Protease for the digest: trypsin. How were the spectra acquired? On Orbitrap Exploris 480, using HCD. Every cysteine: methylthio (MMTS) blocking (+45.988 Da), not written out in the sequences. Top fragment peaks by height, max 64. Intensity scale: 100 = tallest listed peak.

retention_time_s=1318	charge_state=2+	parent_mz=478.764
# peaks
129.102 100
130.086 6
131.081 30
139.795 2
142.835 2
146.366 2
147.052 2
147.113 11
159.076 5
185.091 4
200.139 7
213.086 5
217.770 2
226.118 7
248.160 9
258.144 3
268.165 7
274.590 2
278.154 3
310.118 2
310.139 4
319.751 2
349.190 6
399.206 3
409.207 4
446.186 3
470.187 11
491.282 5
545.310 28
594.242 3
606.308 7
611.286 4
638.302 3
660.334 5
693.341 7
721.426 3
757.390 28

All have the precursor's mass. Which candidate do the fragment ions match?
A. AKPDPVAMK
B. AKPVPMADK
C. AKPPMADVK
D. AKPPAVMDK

The answer is A.

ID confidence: 0.99
Peak identities: 147.113: y1, 278.154: y2, 349.190: y3, 545.310: y5, 660.334: y6, 757.390: y7, 200.139: b2, 129.102: y1-H2O, 130.086: y1-NH3, 268.165: int PVA, 310.139: int PDP, 399.206: int PVAM, 409.207: int PDPV, 611.286: int PDPVAM